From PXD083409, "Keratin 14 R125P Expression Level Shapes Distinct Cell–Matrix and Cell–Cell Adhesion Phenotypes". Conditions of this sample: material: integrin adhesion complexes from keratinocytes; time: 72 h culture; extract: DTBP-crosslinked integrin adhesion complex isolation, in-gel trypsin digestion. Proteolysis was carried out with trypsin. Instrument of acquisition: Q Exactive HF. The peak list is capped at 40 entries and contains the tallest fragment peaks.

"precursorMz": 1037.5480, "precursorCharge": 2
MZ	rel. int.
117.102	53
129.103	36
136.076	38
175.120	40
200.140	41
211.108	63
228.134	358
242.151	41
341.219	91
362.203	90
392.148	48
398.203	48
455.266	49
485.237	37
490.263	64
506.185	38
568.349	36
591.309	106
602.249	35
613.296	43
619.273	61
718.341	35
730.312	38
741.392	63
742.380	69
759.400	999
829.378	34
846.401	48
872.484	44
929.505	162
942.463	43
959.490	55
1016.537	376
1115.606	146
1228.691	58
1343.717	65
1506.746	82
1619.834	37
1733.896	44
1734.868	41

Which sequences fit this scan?
VQLNLM(+31.99)DLVSGIPATQSQK, probability 0.90

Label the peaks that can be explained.
y3 +SQK 362.203; y4 +Q 490.263; y5 +T 591.309; y7 +PA 759.400; y8 +I 872.484; y9 +G 929.505; y10 +S 1016.537; y11 +V 1115.606; y12 +L 1228.691; y13 +D 1343.717; y14 +M(+31.99) 1506.746; y15 +L 1619.834; b2 +VQ 228.134; b3 +L 341.219; b4 +N 455.266; b5 +L 568.349; b7 +M(+31.99)D 846.401; b8 +L 959.490; y1-H2O 129.103; y7-H2O 741.392; y7-NH3 742.380; b2-NH3 211.108; b7-NH3 829.378; b8-NH3 942.463; a2 200.140; int(QL) 242.151; int(LM(+31.99)D) 392.148; int(PATQ) 398.203; int(PATQS) 485.237; int(PATQSQ) 613.296

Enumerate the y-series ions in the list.
y3, y4, y5, y7, y8, y9, y10, y11, y12, y13, y14 and y15.

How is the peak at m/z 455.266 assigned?
The peak at m/z 455.266 belongs to b4, i.e. the first 4 residues (VQLN), charge 1+.

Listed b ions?
b2, b3, b4, b5, b7 and b8.

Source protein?
Laminin subunit beta-3 (LAMB3, Q13751), residues 189 to 207.